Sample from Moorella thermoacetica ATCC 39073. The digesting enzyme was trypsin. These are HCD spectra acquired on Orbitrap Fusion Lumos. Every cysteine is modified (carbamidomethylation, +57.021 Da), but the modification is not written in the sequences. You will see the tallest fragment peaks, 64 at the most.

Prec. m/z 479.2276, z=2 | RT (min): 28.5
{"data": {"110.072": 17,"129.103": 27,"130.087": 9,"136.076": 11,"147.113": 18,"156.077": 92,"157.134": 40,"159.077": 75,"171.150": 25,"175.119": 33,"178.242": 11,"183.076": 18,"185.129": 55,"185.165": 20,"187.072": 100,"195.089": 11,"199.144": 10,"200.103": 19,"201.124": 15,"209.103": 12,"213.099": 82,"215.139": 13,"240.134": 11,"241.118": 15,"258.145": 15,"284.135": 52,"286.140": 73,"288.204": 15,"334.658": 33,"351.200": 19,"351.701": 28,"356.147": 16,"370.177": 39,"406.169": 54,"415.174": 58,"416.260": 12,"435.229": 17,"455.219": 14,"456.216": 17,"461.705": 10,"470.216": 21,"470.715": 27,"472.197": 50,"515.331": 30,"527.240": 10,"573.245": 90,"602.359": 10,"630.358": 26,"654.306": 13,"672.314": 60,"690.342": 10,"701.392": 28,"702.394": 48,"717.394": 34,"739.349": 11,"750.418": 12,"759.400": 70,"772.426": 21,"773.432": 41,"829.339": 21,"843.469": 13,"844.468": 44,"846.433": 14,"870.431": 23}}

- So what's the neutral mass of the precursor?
  Evaluating 2 × (m/z − 1.00728) gives 956.441 Da.

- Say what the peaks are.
  156.077 y_1 +H, 213.099 y_2 +G, 284.135 y_3 +A, 415.174 y_4 +M, 472.197 y_5 +G, 573.245 y_6 +T, 672.314 y_7 +V, 187.072 b_2 +DA, 286.140 b_3 +V, 195.089 y_2-H2O, 654.306 y_7-H2O, 159.077 a_2, 258.145 a_3, 470.715 p-NH3^2, 171.150 VV-CO internal, 199.144 VV internal, 201.124 VT internal, 110.072 immonium H

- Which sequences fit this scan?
  DAVVTGMAGH
How sure: very high
Other possibilities: none

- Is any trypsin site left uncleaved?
  It has none.

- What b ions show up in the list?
  b2 and b3.

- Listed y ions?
  y1, y2, y3, y4, y5, y6 and y7.

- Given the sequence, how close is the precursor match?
  The m/z calculates to 479.2266, so the error is +2.2 ppm.